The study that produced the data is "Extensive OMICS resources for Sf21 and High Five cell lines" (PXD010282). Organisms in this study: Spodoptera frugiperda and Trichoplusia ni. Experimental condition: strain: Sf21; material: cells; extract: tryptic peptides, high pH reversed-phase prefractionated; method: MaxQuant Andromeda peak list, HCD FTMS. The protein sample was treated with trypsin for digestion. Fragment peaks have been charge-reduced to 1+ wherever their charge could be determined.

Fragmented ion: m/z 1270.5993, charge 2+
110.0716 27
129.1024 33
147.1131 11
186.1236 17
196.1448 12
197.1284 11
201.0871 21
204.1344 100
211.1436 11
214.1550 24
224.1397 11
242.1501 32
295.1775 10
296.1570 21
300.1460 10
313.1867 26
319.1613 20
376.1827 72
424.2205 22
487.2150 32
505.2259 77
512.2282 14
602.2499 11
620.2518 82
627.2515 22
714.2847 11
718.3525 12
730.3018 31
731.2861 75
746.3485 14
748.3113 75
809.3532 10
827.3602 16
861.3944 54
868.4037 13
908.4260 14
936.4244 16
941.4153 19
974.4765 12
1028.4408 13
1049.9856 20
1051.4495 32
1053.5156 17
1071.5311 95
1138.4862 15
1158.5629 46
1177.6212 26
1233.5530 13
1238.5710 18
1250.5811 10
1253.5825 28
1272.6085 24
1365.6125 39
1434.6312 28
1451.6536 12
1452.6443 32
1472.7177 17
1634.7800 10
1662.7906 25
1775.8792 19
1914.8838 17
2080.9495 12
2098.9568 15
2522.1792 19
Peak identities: 110.0716 H immonium, 129.1024 y1-H2O+, 147.1131 y1+, 186.1236 y2-H2O+, 201.0871 int AE, 204.1344 y2+, 211.1436 int PL, 214.1550 a2+, 224.1397 b2-H2O+, 242.1501 b2+, 295.1775 b3-H2O+, 296.1570 b3-NH3+, 313.1867 b3+, 319.1613 y3+, 376.1827 y4+, 424.2205 b4-H2O+, 487.2150 y5-H2O+, 505.2259 y5+, 512.2282 int PSHW[+3.9949], 620.2518 y6+, 627.2515 int PSHW[+3.9949]D, 714.2847 int PSHW[+3.9949]DS, 730.3018 y7-H2O+, 731.2861 y7-NH3+, 746.3485 b7-NH3+, 748.3113 y7+, 861.3944 y8+, 936.4244 b8-NH3+, 974.4765 y9+, 1049.9856 y19++, 1051.4495 b9-NH3+, 1053.5156 y10-H2O+, 1071.5311 y10+, 1138.4862 b10-NH3+, 1158.5629 y11+, 1250.5811 b11-H2O+, 1272.6085 y12+, 1365.6125 b12-NH3+, 1451.6536 b13-H2O+, 1452.6443 b13-NH3+, 1472.7177 y14+, 1914.8838 y17+, 2080.9495 y19-H2O+, 2098.9568 y19+
Candidate sequences: {"QLAEPSHW[+3.9949]DSLNSPLIQDEGDGK": "90%"}
Modified residues: oxidation to kynurenine on W8; Calculated monoisotopic mass: 2539.1827 Da; Share of listed intensity explained: 81%; Backbone bonds with an ion: 17 of 22; Observed mass: 2539.184 Da; Order not shown by the fragments: Q1-L2, P5-S6, H7-D9, S10-L11